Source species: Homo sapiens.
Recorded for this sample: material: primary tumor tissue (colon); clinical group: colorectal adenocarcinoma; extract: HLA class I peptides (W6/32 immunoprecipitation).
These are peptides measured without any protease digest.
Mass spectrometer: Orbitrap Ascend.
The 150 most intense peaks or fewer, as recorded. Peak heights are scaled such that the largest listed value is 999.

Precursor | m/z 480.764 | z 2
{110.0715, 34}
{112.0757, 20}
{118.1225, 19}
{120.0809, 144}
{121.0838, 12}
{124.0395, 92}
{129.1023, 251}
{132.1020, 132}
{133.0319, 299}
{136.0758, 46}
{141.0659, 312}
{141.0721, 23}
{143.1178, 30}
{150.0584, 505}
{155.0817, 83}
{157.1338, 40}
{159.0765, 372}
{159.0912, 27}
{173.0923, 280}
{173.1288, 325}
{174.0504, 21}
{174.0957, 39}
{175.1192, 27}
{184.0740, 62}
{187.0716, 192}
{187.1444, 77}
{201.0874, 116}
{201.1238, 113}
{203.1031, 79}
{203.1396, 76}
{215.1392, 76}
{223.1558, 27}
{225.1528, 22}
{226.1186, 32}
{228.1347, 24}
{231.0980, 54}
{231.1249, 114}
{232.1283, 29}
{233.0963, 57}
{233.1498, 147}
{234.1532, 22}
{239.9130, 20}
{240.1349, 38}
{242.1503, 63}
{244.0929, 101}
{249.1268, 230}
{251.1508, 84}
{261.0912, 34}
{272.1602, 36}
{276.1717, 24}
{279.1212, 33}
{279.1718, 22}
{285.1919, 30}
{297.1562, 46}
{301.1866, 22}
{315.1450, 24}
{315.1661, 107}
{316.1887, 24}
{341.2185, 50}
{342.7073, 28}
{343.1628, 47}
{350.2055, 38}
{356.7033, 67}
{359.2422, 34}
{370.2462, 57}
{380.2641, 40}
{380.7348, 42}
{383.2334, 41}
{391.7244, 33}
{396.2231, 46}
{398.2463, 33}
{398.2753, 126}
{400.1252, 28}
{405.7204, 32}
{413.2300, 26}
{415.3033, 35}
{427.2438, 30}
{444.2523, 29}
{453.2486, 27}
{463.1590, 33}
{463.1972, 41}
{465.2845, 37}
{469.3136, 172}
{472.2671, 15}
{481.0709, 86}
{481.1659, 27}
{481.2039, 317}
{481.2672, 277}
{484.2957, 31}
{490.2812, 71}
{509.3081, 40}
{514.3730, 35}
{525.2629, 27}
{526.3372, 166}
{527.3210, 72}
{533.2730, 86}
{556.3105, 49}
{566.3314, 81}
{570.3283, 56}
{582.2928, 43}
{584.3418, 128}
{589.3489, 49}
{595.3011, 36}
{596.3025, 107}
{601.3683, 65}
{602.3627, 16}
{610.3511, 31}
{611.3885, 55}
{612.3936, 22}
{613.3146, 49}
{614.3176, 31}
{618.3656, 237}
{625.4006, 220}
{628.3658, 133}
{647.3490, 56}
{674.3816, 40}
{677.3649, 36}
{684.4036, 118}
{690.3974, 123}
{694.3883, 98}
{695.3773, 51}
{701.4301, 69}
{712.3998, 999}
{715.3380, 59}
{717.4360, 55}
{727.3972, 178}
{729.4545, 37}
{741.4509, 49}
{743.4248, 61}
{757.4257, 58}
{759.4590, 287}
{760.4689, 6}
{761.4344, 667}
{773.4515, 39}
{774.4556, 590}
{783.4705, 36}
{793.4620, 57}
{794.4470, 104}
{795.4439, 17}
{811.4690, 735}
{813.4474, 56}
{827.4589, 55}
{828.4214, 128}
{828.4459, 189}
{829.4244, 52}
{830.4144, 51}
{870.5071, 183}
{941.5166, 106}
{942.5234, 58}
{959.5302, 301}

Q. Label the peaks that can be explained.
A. 150.0584 (y(1) +M), 249.1268 (y(2) +V), 618.3656 (y(5) +KLQ), 717.4360 (y(6) +V), 774.4556 (y(7) +G), 187.0716 (b(2) +GE), 244.0929 (b(3) +G), 343.1628 (b(4) +V), 584.3418 (b(6) +KL), 712.3998 (b(7) +Q), 356.7033 (b(7)(2+)), 811.4690 (b(8) +V), 757.4257 (y(7)-17), 453.2486 (b(5)-18), 566.3314 (b(6)-18), 694.3883 (b(7)-18), 695.3773 (b(7)-17), 793.4620 (b(8)-18), 794.4470 (b(8)-17), 159.0765 (a(2)), 315.1661 (a(4)), 684.4036 (a(7)), 783.4705 (a(8)), 285.1919 (int. GVK), 341.2185 (int. LQV), 370.2462 (int. KLQ), 398.2753 (int. GVKL), 469.3136 (int. VKLQ), 795.4439 (b(8)-17+i)

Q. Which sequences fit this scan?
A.
* GEGVKLQVM, 99%
Probable second peptide in the scan: TVATVMALR (2+, m/z 481.28): 175.1192 (y(1)), 201.1238 (b(2)), 272.1602 (b(3)), 359.2422 (y(3)), 490.2812 (y(4)), 589.3489 (y(5)), 690.3974 (y(6)), 761.4344 (y(7))